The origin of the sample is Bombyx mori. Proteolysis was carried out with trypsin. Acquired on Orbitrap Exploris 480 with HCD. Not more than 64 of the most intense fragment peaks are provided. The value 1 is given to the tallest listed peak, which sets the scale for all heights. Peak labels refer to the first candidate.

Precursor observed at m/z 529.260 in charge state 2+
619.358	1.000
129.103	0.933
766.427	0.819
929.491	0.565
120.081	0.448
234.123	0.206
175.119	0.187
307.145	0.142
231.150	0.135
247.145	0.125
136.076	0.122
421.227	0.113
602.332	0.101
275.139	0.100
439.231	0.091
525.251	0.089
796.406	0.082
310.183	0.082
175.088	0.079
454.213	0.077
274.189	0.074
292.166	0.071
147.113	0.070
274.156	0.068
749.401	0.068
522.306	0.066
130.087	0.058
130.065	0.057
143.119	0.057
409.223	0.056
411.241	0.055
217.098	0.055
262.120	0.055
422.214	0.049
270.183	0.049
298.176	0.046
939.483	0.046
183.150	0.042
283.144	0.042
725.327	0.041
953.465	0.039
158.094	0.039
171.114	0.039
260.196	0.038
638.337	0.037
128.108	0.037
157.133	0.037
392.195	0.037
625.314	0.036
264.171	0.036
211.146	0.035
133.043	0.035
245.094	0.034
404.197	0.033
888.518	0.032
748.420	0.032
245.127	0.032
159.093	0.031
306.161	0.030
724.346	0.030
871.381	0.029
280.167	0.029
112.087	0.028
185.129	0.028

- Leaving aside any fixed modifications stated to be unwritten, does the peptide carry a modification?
  Yes. Present: carbamidomethylation on C8.

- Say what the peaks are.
  120.08 -> immonium F, 129.10 -> y1-18, 130.09 -> y1-17, 133.04 -> immonium C(cam), 147.11 -> y1, 234.12 -> a2, 245.09 -> b2-17, 262.12 -> b2, 307.15 -> y2, 454.21 -> y3, 525.25 -> y4, 638.34 -> y5, 796.41 -> y7

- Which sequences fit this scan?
  NFGTLAFC[Carbamidomethyl]K [confident, 99%]
Likely interfering peptide: KYFPLSFR/2 at m/z 529.29, with 175.12 -> y1, 292.17 -> b2, 409.22 -> y3, 522.31 -> y4, 619.36 -> y5, 766.43 -> y6, 929.49 -> y7